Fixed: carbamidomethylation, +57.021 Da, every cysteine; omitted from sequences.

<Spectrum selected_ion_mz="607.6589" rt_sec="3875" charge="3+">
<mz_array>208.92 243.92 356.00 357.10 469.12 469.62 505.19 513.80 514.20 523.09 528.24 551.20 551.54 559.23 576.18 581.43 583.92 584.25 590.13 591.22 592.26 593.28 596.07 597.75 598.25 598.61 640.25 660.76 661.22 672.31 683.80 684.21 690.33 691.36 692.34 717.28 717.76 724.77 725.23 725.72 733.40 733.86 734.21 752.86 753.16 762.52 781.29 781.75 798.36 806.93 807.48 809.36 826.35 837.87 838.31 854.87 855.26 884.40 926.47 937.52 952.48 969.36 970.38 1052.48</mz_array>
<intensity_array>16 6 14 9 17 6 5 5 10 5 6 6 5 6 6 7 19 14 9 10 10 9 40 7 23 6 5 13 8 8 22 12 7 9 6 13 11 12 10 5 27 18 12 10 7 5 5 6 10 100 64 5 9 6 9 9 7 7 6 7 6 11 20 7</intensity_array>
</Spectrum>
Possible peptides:
- AHFVSNIDGAHIADILK [0.99]
Modified residues: none; Molecular formula: C82H129N23O24; Monoisotopic mass: 1819.9581 Da; Intensity explained: 34%; Bonds covered: 9 of 16; Neutral mass: 1819.955 Da; Order not fixed by the main ion series: S5-I7, G9-A10, I12-L16
Identified fragments:
| m/z | ion |
|---|---|
| 208.92 | b(2) |
| 356.00 | b(3) |
| 469.12 | y(9)++ |
| 514.20 | a(5) |
| 584.25 | y(16)+++ |
| 672.31 | y(6) |
| 683.80 | y(13)++ |
| 725.23 | b(14)++ or y(14)-NH3++ |
| 733.40 | y(14)++ |
| 806.93 | y(15)++ |
| 809.36 | y(7) |
| 838.31 | b(16)++ |
| 884.40 | b(8) |
| 937.52 | y(9) |
| 1052.48 | y(10) |

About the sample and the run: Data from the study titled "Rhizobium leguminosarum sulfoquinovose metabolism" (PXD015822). The sample was obtained from Rhizobium cf. leguminosarum. Recorded for this sample: material: whole cell lysate; treatment: sulfoquinovose. The enzyme used for digestion was trypsin. The mass spectrometer used was LTQ Orbitrap Elite, with CID as the fragmentation method. Fragments were measured at unit resolution, so match them within 0.5 m/z.